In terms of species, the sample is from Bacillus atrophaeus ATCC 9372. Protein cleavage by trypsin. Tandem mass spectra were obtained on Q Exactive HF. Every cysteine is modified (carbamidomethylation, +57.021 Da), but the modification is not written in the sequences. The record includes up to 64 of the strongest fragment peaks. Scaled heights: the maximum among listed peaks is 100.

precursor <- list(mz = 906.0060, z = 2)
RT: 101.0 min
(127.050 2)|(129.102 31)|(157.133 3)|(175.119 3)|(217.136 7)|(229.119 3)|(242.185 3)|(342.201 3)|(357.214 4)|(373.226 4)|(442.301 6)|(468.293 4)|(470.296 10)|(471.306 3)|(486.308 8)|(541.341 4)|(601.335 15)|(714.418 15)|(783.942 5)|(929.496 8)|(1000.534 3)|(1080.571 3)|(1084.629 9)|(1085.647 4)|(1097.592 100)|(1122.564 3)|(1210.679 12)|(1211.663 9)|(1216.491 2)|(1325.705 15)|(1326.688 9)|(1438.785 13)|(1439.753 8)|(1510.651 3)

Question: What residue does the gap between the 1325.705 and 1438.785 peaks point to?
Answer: Measured gap 113.080 versus residue mass 113.084: a match to leucine or isoleucine (L/I).

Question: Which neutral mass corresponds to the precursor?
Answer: 1809.997 Da, found by subtracting 1.00728 from the m/z and multiplying the difference by 2.

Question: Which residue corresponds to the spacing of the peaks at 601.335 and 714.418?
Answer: Observed difference: 113.083. Matching residue: leucine or isoleucine (L/I). Residue mass: 113.084.

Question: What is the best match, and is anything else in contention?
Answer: MIKIDIPAPNVTITER
Estimated probability: 99%

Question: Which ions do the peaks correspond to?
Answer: 1097.592 (y10); 1325.705 (y12); 601.335 (b5); 714.418 (b6); 1438.785 (y13); 1210.679 (y11); 470.296 (int(IKID)); 929.496 (y8); 486.308 (b4); 217.136 (a2); 783.942 (y14++); 373.226 (b3); 357.214 (int(KID)); 468.293 (b4-H2O); 1000.534 (y9); 175.119 (y1); 1080.571 (y10-NH3); 229.119 (int(ID)); 342.201 (int(IDI)); 242.185 (int(IK))

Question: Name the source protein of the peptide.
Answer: Excinuclease (BATR1942_14240, A0ABM5M0R0), residues 1 to 16.

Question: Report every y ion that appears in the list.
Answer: y1, y8, y9, y10, y11, y12, y13 and y14.

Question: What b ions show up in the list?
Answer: b3, b4, b5 and b6.